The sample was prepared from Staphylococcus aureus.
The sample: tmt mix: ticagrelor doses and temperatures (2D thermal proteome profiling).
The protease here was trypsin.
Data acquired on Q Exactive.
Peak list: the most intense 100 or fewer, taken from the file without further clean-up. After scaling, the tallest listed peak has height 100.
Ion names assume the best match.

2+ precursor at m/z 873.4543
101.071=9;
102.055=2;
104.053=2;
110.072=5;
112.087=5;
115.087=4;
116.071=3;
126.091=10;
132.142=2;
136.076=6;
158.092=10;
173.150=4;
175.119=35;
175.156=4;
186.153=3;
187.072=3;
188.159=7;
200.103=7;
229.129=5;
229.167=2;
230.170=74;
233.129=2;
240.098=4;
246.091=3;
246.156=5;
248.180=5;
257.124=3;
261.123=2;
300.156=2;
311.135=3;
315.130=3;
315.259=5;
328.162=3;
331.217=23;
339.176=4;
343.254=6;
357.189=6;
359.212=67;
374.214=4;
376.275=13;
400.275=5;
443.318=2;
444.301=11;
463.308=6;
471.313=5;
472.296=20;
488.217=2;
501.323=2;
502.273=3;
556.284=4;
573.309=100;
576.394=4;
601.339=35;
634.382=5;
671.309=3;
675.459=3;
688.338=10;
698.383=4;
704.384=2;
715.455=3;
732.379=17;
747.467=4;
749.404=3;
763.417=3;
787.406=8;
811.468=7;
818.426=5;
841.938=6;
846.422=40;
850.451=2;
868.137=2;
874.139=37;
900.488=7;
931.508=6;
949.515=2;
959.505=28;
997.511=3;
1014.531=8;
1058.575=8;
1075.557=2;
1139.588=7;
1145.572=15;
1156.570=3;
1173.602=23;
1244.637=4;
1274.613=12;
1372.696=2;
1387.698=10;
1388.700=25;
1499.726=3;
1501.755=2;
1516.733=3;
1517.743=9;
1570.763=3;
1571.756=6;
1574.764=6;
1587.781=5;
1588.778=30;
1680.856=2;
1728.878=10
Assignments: 175.119 [y1+], 246.156 [y2+], 374.214 [y3+], 502.273 [y4+], 573.309 [y5+], 688.338 [y6+], 787.406 [y7+], 900.488 [y8+], 1014.531 [y9+], 1145.572 [y10+], 1274.613 [y11+], 1387.698 [y12+], 359.212 [b1+], 472.296 [b2+], 601.339 [b3+], 732.379 [b4+], 846.422 [b5+], 959.505 [b6+], 1058.575 [b7+], 1173.602 [b8+], 1244.637 [b9+], 1372.696 [b10+], 158.092 [y1-NH3+], 229.129 [y2-NH3+], 357.189 [y3-NH3+], 556.284 [y5-NH3+], 671.309 [y6-NH3+], 997.511 [y9-NH3+], 1156.570 [b8-NH3+], 331.217 [a1+], 444.301 [a2+], 704.384 [a4+], 818.426 [a5+], 931.508 [a6+], 187.072 [internal DA], 200.103 [internal AQ], 246.091 [internal MN], 257.124 [internal QQ], 315.130 [internal DAQ], 328.162 [internal AQQ], 488.217 [internal IEMN], 101.071 [Imm-Q], 102.055 [Imm-E], 104.053 [Imm-M], 112.087 [Imm-R-NH3], 230.170 [whole tag]
Rank 1: (tmt)-EIEMNLVDAQQAR
Est. probability: 99%
Precursor mass error: -2.3 ppm; Intensity explained: 68%; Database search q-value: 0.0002